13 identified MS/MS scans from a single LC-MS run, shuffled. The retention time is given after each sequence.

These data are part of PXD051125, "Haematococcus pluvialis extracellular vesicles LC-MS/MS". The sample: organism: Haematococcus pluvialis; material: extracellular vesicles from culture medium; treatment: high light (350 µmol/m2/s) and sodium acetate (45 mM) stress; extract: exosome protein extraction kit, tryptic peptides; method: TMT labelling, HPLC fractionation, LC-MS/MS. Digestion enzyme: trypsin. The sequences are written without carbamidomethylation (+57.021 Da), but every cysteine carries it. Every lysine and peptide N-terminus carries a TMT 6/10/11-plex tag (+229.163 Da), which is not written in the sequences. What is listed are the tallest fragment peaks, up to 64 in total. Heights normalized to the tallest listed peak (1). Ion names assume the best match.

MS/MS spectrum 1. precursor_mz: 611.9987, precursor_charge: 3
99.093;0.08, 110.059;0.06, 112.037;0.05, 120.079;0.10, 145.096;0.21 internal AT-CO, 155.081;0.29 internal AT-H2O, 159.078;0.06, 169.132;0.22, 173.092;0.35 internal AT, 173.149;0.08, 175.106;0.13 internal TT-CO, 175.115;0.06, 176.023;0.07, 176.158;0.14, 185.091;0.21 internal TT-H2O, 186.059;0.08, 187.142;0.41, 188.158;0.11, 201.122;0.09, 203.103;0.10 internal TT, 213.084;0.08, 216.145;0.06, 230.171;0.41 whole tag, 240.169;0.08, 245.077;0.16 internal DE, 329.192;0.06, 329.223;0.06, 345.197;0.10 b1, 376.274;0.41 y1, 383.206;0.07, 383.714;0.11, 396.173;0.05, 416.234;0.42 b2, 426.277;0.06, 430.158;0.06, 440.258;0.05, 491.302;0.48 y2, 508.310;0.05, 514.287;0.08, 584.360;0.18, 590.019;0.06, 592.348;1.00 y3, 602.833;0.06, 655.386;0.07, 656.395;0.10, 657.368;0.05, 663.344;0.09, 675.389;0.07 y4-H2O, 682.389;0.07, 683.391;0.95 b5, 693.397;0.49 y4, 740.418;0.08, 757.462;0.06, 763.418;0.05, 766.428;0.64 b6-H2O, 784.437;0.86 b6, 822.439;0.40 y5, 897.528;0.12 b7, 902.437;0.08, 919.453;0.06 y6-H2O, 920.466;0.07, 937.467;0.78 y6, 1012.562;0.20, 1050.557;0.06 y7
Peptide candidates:
#1 DAPVATIDETTDK (firm)
Retention time: 29.3 min

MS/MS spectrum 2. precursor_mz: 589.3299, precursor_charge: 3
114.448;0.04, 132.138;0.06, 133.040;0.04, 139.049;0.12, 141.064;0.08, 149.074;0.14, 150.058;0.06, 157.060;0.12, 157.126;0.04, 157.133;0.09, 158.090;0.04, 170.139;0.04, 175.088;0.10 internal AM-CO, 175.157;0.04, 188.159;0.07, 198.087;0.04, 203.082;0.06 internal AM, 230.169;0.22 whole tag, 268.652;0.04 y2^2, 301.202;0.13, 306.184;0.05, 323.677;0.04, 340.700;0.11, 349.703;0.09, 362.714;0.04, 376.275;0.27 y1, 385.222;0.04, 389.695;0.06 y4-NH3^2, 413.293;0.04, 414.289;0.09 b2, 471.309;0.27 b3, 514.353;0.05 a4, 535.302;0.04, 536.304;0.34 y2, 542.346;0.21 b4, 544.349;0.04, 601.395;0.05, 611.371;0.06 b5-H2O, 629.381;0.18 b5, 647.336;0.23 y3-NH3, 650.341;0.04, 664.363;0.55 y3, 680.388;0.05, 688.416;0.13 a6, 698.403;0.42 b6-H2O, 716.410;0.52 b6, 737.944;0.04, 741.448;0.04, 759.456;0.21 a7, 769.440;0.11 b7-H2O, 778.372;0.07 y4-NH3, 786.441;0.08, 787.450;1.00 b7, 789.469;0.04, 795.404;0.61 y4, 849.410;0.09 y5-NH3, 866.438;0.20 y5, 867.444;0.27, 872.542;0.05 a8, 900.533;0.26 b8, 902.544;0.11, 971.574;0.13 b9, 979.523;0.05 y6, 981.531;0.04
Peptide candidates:
#1 AIGASSAIAMQCK (firm)
Retention time: 31.5 min

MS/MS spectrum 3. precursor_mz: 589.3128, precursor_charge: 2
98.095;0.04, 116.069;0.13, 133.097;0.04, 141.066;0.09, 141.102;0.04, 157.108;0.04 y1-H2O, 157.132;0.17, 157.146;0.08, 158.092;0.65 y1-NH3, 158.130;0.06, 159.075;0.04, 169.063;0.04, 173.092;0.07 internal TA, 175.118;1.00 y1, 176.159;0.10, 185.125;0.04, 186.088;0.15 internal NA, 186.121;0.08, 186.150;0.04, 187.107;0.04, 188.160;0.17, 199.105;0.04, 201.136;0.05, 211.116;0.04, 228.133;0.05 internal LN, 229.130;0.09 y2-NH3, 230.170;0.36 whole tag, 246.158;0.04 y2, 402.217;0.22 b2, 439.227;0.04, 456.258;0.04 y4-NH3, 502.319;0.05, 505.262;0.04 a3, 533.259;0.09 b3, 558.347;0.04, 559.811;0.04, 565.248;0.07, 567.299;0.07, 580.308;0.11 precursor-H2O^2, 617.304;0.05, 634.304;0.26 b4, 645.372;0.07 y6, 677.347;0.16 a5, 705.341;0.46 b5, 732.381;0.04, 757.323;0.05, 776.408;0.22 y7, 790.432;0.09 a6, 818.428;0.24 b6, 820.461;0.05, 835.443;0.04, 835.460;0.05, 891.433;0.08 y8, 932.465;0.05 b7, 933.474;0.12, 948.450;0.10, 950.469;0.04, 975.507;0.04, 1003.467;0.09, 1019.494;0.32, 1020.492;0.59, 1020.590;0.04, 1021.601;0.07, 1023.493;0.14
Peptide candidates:
#1 GDMTALNAR (firm)
Retention time: 20.2 min

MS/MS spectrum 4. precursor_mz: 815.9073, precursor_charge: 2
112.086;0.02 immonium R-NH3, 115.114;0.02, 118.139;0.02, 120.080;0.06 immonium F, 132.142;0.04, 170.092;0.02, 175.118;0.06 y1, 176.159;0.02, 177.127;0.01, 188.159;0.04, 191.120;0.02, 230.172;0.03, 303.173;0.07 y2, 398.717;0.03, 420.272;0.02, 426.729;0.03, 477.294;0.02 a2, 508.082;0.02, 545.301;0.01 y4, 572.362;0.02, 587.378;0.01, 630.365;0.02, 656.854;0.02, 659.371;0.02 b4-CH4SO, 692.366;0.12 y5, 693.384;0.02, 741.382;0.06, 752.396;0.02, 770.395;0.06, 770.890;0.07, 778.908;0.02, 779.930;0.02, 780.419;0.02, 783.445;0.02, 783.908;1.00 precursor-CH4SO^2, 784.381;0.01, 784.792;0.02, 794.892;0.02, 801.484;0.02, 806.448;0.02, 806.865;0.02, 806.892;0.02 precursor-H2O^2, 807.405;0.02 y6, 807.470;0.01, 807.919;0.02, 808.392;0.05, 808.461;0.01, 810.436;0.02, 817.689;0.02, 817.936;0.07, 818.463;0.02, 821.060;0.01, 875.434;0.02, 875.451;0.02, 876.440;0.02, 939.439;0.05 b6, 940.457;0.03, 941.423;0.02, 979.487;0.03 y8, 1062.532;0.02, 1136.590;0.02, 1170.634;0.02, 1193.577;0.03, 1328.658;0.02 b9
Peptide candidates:
#1 FQM[+15.9949]ATDFIEQR (firm)
Retention time: 37.1 min

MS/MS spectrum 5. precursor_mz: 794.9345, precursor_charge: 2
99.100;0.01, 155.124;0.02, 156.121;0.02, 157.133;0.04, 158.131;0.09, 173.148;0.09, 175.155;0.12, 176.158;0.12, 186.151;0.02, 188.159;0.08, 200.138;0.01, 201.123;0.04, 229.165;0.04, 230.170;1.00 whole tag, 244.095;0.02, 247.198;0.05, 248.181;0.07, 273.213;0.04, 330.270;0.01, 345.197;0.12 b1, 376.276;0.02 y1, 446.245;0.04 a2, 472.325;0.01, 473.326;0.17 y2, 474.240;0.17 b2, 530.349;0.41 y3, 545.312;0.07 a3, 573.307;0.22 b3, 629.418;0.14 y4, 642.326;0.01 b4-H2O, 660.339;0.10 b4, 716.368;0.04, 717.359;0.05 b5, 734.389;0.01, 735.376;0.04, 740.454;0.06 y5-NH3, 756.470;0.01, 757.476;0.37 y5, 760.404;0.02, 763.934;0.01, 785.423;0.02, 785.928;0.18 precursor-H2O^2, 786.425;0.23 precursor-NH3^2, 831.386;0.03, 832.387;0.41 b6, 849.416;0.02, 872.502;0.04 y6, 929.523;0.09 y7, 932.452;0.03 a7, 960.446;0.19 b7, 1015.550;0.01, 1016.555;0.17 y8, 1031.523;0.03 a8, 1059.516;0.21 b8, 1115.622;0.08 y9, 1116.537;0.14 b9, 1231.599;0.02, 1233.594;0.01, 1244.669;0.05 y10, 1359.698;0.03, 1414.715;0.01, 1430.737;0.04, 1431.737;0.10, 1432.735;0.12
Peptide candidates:
#1 DEVSGDQVGPK (firm)
Retention time: 19.6 min

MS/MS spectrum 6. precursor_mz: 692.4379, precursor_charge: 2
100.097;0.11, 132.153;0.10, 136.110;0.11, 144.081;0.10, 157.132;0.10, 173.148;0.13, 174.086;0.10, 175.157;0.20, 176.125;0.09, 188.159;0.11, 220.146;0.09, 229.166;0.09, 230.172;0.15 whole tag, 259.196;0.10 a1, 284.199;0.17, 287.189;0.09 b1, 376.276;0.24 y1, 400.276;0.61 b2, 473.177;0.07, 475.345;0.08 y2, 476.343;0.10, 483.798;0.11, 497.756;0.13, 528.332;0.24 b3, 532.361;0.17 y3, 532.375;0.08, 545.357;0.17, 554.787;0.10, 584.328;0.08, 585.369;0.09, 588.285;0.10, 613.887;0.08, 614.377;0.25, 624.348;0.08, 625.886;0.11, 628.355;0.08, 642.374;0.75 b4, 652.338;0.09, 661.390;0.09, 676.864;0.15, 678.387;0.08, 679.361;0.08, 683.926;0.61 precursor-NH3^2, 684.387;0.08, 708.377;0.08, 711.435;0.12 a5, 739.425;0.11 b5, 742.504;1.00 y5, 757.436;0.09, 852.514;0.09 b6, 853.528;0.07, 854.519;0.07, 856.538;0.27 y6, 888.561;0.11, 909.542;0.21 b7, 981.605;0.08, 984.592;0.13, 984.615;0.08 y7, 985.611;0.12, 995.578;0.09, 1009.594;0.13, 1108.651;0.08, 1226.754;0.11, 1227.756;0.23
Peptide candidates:
#1 GIQNPIGVK (firm)
Retention time: 31.7 min

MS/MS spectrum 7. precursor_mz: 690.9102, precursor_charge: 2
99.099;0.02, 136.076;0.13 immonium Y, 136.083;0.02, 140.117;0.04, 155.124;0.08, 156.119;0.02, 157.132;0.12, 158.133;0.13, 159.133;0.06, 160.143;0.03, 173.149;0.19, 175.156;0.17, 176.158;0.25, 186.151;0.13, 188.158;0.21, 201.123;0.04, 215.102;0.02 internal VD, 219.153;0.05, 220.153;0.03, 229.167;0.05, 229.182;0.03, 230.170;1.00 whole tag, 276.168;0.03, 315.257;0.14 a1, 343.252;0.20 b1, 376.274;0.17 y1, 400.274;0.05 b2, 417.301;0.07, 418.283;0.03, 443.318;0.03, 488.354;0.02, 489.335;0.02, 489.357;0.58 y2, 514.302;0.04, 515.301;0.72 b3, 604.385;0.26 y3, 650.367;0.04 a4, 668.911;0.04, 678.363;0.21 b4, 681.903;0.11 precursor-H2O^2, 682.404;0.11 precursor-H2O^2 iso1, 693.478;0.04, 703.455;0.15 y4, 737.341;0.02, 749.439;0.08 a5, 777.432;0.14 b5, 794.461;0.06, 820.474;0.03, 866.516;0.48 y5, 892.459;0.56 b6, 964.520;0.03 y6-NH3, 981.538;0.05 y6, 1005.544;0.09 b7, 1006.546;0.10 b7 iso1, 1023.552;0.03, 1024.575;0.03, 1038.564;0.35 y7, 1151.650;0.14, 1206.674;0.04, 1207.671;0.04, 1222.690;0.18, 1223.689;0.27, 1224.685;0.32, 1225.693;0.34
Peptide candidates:
#1 IGDYVDIK (firm)
Retention time: 39.3 min

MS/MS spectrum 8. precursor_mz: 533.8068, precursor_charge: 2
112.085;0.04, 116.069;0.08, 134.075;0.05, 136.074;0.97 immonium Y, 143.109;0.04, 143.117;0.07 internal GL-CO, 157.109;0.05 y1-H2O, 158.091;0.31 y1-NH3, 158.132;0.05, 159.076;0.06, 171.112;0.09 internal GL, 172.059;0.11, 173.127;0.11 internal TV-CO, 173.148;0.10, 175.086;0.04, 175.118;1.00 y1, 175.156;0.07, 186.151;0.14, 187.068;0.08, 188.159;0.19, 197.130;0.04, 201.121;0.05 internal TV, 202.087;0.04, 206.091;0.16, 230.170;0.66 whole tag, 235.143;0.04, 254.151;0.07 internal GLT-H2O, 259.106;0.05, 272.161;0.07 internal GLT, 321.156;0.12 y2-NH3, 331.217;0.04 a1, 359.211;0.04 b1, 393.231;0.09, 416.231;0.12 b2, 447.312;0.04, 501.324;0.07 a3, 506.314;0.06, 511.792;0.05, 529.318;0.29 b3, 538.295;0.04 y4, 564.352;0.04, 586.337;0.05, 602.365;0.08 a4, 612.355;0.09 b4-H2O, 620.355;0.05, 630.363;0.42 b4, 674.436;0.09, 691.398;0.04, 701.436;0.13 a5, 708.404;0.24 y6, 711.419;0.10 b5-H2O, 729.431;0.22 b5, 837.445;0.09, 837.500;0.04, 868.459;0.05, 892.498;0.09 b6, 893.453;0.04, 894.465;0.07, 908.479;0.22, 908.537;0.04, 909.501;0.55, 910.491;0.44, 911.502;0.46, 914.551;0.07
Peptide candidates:
#1 EGLTVYR (good)
Retention time: 23.0 min

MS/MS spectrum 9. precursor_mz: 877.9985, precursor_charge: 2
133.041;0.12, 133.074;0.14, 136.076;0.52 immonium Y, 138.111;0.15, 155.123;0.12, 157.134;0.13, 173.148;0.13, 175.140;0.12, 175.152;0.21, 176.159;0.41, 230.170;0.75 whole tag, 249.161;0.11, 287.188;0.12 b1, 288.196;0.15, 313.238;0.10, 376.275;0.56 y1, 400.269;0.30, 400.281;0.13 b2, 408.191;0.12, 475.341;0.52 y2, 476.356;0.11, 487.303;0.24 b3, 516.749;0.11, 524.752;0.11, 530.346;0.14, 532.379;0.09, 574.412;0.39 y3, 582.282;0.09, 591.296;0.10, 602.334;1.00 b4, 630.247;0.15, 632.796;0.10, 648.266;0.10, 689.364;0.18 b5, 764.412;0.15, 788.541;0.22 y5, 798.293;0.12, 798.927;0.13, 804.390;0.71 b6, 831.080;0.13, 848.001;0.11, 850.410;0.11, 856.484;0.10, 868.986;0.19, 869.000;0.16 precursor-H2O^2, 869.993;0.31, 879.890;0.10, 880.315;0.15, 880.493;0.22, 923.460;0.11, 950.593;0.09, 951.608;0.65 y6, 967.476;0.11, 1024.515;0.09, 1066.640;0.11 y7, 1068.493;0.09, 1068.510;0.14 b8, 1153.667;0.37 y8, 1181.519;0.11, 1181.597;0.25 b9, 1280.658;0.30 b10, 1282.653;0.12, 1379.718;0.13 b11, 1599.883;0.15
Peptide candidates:
#1 GISDSDYTLVVK (firm)
Retention time: 39.3 min

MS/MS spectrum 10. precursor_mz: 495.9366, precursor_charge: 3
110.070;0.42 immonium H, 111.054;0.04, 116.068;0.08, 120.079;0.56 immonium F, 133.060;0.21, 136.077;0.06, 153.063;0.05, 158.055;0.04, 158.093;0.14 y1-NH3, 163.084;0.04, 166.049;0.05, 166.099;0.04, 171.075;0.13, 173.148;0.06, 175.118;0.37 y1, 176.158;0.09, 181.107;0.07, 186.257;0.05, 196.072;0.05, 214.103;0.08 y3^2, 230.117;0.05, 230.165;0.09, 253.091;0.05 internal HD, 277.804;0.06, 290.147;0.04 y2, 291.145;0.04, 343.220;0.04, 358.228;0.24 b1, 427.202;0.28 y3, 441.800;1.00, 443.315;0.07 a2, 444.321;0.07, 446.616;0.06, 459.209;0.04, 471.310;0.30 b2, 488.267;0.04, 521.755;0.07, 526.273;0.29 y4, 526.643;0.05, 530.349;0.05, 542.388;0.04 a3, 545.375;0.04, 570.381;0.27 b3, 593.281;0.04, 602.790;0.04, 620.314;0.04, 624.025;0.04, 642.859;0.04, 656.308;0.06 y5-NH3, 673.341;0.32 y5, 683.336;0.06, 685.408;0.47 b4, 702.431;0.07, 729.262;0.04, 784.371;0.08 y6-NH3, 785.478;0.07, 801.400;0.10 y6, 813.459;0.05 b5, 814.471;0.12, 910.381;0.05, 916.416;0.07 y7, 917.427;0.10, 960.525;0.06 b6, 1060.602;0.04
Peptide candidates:
#1 QLVDQFVHDR (firm)
Retention time: 31.8 min

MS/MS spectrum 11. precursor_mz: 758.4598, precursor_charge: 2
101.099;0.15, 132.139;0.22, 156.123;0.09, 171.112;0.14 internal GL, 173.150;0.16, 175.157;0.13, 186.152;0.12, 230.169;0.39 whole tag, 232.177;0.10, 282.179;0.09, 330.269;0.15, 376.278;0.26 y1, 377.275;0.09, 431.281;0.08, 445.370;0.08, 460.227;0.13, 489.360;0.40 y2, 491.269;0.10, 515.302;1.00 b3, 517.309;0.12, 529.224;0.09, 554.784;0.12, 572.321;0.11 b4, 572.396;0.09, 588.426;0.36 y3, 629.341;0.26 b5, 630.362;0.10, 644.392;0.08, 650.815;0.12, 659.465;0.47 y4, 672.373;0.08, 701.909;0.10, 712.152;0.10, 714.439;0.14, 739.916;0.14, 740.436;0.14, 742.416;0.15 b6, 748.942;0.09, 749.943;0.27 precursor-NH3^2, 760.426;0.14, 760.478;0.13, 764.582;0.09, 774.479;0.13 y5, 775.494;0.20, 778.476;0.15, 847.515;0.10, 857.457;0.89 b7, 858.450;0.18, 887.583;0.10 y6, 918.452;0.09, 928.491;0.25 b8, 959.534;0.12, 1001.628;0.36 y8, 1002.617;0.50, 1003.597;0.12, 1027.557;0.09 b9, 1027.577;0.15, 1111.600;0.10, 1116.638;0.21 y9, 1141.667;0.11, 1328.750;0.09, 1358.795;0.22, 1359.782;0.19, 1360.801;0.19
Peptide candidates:
#1 GLDGGLDAVIK (firm)
Retention time: 42.2 min

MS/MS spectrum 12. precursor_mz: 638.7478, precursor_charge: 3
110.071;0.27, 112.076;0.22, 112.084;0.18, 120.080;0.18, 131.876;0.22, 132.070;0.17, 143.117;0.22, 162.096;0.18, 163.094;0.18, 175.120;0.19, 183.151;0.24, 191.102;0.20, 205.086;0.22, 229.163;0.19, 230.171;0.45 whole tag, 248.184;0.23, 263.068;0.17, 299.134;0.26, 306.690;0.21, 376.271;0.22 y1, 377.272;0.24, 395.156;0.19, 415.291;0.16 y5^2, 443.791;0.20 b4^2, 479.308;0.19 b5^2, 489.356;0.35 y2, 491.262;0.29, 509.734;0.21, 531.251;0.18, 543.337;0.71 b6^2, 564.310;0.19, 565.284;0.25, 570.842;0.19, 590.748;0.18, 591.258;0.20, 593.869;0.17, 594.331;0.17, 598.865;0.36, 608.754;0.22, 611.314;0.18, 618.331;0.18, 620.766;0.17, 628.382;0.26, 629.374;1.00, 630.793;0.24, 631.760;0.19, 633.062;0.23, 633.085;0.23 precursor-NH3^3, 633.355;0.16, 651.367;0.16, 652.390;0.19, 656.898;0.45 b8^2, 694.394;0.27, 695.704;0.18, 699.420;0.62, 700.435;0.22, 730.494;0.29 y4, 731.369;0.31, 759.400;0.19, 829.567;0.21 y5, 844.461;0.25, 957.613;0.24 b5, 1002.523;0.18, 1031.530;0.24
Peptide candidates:
#1 KEAVAQVQIIK (firm)
Retention time: 32.4 min

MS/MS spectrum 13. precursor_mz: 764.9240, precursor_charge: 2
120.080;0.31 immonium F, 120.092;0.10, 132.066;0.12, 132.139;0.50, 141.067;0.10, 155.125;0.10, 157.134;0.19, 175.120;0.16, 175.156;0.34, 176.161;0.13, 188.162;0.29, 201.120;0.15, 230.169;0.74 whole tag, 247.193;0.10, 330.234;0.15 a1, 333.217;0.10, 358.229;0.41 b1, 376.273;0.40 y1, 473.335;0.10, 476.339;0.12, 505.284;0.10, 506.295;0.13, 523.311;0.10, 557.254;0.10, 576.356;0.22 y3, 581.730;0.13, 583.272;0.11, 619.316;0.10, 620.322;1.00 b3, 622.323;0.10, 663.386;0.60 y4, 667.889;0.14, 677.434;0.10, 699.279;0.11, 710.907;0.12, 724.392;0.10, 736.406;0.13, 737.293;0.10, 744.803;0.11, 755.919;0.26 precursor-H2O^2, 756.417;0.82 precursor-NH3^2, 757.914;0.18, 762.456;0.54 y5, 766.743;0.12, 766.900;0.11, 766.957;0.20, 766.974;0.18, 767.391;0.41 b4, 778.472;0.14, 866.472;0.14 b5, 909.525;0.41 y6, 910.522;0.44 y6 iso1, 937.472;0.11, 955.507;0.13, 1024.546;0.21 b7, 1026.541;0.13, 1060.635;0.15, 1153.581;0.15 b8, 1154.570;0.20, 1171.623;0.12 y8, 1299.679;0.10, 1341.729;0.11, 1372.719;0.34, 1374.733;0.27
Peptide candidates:
#1 QFDFVSAEK (firm)
Retention time: 37.6 min